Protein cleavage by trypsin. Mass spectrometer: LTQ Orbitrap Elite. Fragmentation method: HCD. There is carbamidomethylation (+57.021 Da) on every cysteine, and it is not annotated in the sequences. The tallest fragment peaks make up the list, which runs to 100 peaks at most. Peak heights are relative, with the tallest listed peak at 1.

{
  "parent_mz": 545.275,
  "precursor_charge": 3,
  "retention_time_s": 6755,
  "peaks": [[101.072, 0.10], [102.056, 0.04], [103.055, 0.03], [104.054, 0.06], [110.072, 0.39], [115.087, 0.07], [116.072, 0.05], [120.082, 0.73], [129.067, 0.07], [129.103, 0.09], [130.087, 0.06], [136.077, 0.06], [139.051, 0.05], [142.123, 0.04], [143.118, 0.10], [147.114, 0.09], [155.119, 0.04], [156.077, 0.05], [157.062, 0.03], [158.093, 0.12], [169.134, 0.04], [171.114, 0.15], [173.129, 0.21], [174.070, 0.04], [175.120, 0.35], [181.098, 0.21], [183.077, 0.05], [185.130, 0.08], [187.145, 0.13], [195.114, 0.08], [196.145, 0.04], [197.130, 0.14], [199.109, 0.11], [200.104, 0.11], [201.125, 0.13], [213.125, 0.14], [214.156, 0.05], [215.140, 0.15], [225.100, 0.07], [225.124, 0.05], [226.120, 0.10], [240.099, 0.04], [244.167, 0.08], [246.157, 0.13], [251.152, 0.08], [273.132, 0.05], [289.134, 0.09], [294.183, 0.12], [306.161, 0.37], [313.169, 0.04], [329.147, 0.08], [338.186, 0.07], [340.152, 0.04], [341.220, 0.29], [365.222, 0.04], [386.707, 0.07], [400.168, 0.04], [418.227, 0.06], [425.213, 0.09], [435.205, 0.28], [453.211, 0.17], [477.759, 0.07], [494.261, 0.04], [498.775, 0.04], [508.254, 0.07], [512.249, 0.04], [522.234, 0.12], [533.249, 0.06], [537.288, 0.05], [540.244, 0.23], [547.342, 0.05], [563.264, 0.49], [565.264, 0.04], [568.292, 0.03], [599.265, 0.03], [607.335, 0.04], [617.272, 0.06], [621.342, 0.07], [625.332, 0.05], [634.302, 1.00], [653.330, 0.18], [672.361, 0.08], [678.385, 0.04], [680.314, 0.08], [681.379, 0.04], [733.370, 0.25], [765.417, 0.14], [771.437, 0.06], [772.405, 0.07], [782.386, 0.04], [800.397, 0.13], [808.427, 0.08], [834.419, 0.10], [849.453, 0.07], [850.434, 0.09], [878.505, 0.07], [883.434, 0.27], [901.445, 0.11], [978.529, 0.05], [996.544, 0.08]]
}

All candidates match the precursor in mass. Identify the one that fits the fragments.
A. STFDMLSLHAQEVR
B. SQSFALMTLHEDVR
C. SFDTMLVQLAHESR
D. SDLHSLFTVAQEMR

D

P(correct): 99%
Peak labels: immonium Q (101.07) | immonium E (102.06) | immonium M (104.05) | immonium H (110.07) | immonium F (120.08) | internal VA-CO (143.12) | y1-NH3+ (158.09) | internal VA (171.11) | internal SL-CO (173.13) | y1+ (175.12) | internal AQ (200.10) | internal SL (201.13) | internal HS (225.10) | internal LH (251.15) | y4-H2O++ (273.13) | y2-NH3+ (289.13) | y2+ (306.16) | internal AQE (329.15) | internal LHS (338.19) | y3+ (435.21) | b4+ (453.21) | a5+ (512.25) | b5-H2O+ (522.23) | b5+ (540.24) | y4+ (563.26) | y5-NH3+ (617.27) | a6+ (625.33) | y5+ (634.30) | b6+ (653.33) | y6+ (733.37) | a7+ (772.41) | b7-H2O+ (782.39) | b7+ (800.40) | y7+ (834.42) | b8-H2O+ (883.43) | b8+ (901.45)